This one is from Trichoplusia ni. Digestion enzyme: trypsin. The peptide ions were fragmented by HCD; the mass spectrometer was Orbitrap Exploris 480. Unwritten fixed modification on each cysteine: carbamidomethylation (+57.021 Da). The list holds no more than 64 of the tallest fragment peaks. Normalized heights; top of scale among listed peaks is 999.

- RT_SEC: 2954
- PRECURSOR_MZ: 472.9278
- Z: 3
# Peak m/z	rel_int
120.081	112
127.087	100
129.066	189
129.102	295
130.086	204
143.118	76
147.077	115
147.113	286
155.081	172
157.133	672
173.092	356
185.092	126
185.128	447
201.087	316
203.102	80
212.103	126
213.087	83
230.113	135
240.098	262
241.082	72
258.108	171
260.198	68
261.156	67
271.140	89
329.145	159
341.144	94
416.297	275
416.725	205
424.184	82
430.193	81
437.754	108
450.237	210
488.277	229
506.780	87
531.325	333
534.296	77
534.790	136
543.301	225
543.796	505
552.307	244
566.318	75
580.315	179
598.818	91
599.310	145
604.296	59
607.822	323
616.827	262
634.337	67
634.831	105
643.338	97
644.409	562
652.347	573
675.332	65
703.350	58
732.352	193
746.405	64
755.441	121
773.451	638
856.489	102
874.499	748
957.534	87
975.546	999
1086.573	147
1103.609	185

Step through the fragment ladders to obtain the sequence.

The uncharged mass of the precursor at m/z 472.9278 (3+) is 1415.762 Da.

Take water plus a proton (19.018) as the start and read the y series from the C-terminus:
y1 147.113: +128.095 = K
y2 260.198: +113.085 = L/I
y3 416.297: +156.099 = R
y4 531.325: +115.028 = D
y5 644.409: +113.084 = L/I
y6 773.451: +129.042 = E
y7 874.499: +101.048 = T
y8 975.546: +101.047 = T
y9 1103.609: +128.063 = Q
Remainder from the last y ion to MH+: 313.16 = a gap that this step does not resolve

Combined: [313.16]QTTELDRLK. These steps give only the mass of each gap. Read L as L or I.

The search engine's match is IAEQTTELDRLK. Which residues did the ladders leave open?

313.16 = IAE (calculated 313.164)
Whole peptide: calculated 1415.762 Da, measured 1415.762.

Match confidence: secure, 99%
Matched peaks:
mz,ion
975.546,y8
874.499,y7
157.133,a2
773.451,y6
652.347,y11(2+)
644.409,y5
543.796,y9-NH3(2+)
185.128,b2
173.092,int. AE-CO
531.325,y4
607.822,y10-H2O(2+)
201.087,int. AE
129.102,y1-H2O
147.113,y1
416.297,y3
240.098,int. EQ-H2O
616.827,y10(2+)
552.307,y9(2+)
488.277,y8(2+)
543.301,y9-H2O(2+)
130.086,y1-NH3
1103.609,y9
258.108,int. EQ
329.145,int. AEQ
1086.573,y9-NH3
230.113,int. QT
212.103,int. QT-H2O
185.092,int. TT-H2O
755.441,y6-H2O
437.754,y7(2+)
856.489,y7-H2O
643.338,y11-H2O(2+)
957.534,y8-H2O
430.193,int. AEQT
203.102,int. TT
260.198,y2